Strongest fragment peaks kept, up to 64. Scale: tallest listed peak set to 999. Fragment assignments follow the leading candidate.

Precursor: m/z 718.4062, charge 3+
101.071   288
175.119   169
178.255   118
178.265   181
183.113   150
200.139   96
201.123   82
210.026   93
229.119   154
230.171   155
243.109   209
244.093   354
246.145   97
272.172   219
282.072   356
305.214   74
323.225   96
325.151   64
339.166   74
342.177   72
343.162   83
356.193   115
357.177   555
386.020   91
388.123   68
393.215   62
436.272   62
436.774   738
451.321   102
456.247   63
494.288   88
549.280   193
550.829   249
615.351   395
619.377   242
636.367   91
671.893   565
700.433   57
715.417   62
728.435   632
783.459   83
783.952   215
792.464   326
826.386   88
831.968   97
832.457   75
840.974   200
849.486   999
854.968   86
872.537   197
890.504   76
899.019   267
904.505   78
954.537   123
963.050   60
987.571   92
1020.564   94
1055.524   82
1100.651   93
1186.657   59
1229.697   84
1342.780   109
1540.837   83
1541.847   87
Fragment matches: 175.119 -> y1 | 872.537 -> y4 | 436.774 -> y4++ | 987.571 -> y5 | 494.288 -> y5++ | 1100.651 -> y6 | 550.829 -> y6++ | 1229.697 -> y7 | 615.351 -> y7++ | 1342.780 -> y8 | 671.893 -> y8++ | 728.435 -> y9++ | 792.464 -> y10++ | 849.486 -> y11++ | 899.019 -> y12++ | 963.050 -> y13++ | 1020.564 -> y14++ | 229.119 -> b2 | 357.177 -> b3 | 456.247 -> b4 | 783.459 -> y10-H2O++ | 783.952 -> y10-NH3++ | 840.974 -> y11-NH3++ | 890.504 -> y12-NH3++ | 954.537 -> y13-NH3++ | 339.166 -> b3-H2O | 201.123 -> a2 | 243.109 -> internal NQ | 244.093 -> internal DQ | 342.177 -> internal QVN | 343.162 -> internal DQV | 356.193 -> internal NQL | 101.071 -> Imm-Q | 305.214 -> whole tag
Proposed peptide: IDQVNQLLELDHQK[TMTpro]R, 0.99
Modified residues: a TMTpro tag on K14 | Elemental formula: C87[13C]7H158N26[15N]2O29 | Monoisotopic mass: 2152.1925 Da | Matched intensity: 70% | Cleavages seen: 12 of 14 | From protein: COP9 signalosome complex subunit 2 (Cops2, P61202) | Position in protein: 402-416 | Protein's organism: Mus musculus | Observed mass: 2152.197 Da

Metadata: Sample species: Mus musculus. Cleavage enzyme: trypsin. Peptides were fragmented with HCD and the spectra were recorded on Orbitrap Fusion Lumos.